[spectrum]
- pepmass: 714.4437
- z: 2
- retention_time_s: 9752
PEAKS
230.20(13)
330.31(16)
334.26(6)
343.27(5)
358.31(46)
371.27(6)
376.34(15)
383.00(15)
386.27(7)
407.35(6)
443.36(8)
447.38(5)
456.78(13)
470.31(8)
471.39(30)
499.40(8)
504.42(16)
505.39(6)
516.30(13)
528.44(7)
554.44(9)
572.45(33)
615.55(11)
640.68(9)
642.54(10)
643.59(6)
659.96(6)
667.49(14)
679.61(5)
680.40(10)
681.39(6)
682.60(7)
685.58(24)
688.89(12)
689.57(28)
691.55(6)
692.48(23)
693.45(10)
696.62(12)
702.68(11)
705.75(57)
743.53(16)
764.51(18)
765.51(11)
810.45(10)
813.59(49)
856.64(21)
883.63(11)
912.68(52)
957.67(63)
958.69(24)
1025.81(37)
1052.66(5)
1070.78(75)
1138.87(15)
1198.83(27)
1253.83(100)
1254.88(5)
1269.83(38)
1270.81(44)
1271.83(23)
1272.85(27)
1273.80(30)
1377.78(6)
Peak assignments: 516.30 y4+ | 615.55 y5+ +V | 743.53 y6+ +Q | 856.64 y7+ +I | 957.67 y8+ +T | 1070.78 y9+ +L | 358.31 b1+ +(tmt)-Q | 471.39 b2+ +L | 572.45 b3+ +T | 685.58 b4+ +I | 813.59 b5+ +Q | 912.68 b6+ +V | 1025.81 b7+ +L | 1138.87 b8+ +L | 1253.83 b9+ +D | 386.27 y3-NH3+ | 499.40 y4-NH3+ | 1052.66 y9-H2O+ | 554.44 b3-H2O+ | 667.49 b4-H2O+ | 330.31 a1+ | 443.36 a2+ | 705.75 prec-H2O++ | 958.69 y8+ M+1 | 1254.88 b9+ M+1
Peptide: (tmt)-QLTIQVLLDR, 99%
Modifications: a TMT 6/10/11-plex tag on the N-terminus
Error: +1.3 ppm
Taxon: Homo sapiens

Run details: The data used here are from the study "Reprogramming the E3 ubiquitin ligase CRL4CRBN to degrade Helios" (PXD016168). Sample organism: Homo sapiens. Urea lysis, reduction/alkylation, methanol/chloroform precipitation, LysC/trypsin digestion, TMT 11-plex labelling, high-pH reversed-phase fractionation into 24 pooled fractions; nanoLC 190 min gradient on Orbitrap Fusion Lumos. Conditions of this sample: run type: fraction series; strain: Jurkat; material: cells; health: T-cell acute lymphoblastic leukemia cell line; time: 4 hours; tmt channels: vehicle (DMSO) x3, ALV1 1 µM, ALV2 1 µM; fraction: 10. Peptides were generated by digestion with trypsin. The mass spectrometer used was Orbitrap Fusion Lumos, with CID as the fragmentation method. Low-resolution MS/MS; allow 0.5 m/z on fragment masses.